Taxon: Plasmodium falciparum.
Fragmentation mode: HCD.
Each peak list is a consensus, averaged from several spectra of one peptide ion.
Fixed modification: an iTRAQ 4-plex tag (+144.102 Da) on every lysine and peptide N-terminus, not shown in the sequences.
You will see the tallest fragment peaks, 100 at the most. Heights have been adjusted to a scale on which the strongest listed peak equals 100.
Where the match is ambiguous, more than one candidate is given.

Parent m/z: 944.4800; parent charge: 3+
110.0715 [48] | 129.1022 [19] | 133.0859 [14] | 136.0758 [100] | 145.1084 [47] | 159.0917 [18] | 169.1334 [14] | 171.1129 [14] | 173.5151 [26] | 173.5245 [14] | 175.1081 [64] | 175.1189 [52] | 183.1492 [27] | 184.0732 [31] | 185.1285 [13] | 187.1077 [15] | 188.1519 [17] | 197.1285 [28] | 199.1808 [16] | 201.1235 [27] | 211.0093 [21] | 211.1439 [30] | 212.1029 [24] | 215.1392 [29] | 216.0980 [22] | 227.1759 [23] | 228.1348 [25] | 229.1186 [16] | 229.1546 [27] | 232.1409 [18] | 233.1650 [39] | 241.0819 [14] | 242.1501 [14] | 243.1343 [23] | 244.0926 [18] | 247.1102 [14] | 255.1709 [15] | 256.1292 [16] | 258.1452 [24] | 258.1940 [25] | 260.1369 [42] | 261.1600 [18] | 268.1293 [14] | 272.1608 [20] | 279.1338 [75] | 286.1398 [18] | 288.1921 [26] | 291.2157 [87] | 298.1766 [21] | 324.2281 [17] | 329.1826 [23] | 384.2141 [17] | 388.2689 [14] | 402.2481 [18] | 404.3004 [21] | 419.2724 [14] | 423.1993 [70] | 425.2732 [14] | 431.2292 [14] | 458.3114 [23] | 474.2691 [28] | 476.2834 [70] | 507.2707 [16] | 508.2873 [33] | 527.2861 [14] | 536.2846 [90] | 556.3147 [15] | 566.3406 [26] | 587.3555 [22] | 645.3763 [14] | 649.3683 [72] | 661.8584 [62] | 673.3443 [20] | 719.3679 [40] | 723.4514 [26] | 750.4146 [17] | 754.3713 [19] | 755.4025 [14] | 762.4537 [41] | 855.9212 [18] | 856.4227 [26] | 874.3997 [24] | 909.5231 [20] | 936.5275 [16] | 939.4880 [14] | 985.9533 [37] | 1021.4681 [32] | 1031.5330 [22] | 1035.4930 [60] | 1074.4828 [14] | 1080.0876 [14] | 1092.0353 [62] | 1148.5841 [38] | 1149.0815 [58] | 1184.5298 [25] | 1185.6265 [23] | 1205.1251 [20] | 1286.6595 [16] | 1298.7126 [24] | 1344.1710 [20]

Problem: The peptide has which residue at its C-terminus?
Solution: R, arginine.

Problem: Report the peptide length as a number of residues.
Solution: 23 residues in total.

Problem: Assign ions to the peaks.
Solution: 136.0758 immonium Y, 145.1084 intact tag, 175.1189 y1, 232.1409 a1, 260.1369 b1, 423.1993 b2, 476.2834 y4, 508.2873 a3, 536.2846 b3, 649.3683 b4, 661.8584 y11(2+), 719.3679 y12(2+), 754.3713 y6, 762.4537 b5, 855.9212 y15(2+), 856.4227 y15(2+)+i, 985.9533 y17(2+), 1035.4930 y18(2+), 1092.0353 y19(2+), 1148.5841 y20(2+), 1149.0815 y20(2+)+i, 1205.1251 y21(2+), 1286.6595 y22(2+)

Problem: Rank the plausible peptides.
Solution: DYLLLVMEGTDDGRLLEYDTVTR (99%)

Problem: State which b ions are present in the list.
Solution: b1, b2, b3, b4 and b5.

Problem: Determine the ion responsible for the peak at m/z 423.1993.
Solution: The peak at m/z 423.1993 is assigned to b2, which represents the first 2 residues (DY), charge 1+.